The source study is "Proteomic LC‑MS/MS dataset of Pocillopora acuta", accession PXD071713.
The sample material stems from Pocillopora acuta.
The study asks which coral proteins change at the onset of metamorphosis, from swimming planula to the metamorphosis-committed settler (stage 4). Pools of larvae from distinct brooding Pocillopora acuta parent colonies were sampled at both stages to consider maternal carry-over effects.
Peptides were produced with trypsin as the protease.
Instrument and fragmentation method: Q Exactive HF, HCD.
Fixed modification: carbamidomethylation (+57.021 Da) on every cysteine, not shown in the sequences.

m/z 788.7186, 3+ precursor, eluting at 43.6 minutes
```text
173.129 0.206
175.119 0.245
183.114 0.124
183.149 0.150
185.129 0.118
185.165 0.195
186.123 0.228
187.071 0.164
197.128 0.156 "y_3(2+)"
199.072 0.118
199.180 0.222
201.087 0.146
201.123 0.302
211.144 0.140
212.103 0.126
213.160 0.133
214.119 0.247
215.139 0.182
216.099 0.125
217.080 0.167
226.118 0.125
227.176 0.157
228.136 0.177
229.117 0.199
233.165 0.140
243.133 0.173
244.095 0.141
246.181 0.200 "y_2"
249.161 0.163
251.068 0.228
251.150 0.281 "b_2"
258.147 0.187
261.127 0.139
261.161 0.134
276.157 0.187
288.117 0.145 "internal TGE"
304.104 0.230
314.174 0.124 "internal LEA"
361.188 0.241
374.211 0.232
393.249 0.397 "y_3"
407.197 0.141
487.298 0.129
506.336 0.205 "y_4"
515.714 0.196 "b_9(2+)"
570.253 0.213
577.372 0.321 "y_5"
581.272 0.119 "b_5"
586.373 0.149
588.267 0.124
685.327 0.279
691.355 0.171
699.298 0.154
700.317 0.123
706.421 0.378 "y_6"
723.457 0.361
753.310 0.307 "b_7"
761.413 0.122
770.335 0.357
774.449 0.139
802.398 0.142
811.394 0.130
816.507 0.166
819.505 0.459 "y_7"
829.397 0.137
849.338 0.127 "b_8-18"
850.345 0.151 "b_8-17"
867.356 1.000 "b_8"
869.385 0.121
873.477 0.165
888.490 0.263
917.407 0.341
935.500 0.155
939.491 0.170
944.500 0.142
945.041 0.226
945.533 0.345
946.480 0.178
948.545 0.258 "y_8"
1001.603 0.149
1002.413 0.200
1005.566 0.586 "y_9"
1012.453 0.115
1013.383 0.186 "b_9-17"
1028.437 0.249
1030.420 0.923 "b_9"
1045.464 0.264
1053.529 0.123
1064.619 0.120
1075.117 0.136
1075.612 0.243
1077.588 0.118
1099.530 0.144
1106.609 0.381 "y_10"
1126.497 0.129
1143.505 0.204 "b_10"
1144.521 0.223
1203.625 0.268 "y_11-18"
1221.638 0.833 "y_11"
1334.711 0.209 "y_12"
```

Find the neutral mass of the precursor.
2363.134 Da, i.e. (m/z − 1.00728) × 3.

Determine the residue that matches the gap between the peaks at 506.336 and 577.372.
The two peaks differ by 71.036; this matches alanine (A), residue mass 71.037.

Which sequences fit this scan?
* LHDTNGDNYLDTGELEALFVK - 99%

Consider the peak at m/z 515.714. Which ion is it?
At m/z 515.714 the ion is b_9(2+), which denotes the first 9 residues (LHDTNGDNY), charge 2+.